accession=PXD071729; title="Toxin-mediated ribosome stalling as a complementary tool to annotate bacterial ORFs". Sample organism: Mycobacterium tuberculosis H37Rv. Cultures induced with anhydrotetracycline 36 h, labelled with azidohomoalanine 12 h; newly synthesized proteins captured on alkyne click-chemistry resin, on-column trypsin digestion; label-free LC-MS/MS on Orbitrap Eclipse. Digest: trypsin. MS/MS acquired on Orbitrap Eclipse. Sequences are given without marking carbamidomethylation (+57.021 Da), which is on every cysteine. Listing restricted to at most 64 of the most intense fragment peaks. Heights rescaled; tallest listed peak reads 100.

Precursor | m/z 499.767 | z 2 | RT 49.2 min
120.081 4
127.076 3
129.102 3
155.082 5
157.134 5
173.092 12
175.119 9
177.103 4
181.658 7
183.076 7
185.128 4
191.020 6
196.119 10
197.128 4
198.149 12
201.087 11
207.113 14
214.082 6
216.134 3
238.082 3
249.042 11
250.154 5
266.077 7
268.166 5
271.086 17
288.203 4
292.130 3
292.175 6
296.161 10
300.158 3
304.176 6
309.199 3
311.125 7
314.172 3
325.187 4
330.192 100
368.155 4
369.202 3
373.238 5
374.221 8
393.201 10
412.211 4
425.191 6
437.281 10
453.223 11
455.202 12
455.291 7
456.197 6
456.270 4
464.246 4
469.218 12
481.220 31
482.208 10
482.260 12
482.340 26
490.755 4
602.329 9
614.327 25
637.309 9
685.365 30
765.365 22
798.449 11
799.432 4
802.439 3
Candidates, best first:
- EALADPNLR: firm, 99%
Monoisotopic mass: 997.5193 Da | Intensity explained: 21% | Protein match: ESX-2 secretion system protein EccA2 (eccA2, P9WPH7) | Residues: 274-282 | Residues the ladder does not order: E1-A2, P6-N7
Peak annotations:
* 175.119 = y1+
* 288.203 = y2+
* 250.154 = y4++
* 614.327 = y5+
* 685.365 = y6+
* 798.449 = y7+
* 201.087 = b2+
* 314.172 = b3+
* 183.076 = b2-H2O+
* 296.161 = b3-H2O+
* 173.092 = a2+
* 300.158 = int. LAD
* 325.187 = int. PNL